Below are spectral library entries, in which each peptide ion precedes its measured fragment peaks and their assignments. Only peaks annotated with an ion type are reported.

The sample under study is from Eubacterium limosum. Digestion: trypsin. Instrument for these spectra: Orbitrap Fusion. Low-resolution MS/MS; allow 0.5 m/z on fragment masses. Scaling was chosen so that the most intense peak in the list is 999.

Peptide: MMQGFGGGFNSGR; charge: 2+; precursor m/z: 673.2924
235.17	40 a2
263.09	78 b2
319.17	70 y3
391.20	155 b3
392.19	42 b3 iso1
416.16	20 y4-17
431.21	33 b4-17
433.26	130 y4
448.13	100 b4
542.46	672 y11^2+
577.25	27 b5-18
580.39	90 y5
581.22	44 y5 iso1
595.25	189 b5
596.11	55 b5 iso1
607.94	135 y12^2+
637.39	338 y6
638.27	162 y6 iso1
652.16	121 b6
664.09	166 prec-18^2+
694.33	265 y7
695.47	51 y7 iso1
709.21	32 b7
748.24	37 b8-18
751.31	999 y8
752.36	256 y8 iso1
766.35	31 b8
895.36	22 b9-18
898.44	268 y9
899.43	105 y9 iso1
913.52	30 b9
955.44	547 y10
956.49	254 y10 iso1
1083.48	176 y11
1084.44	77 y11 iso1
1114.52	24 b11
1115.51	18 b11 iso1
Confidence: firm, 99%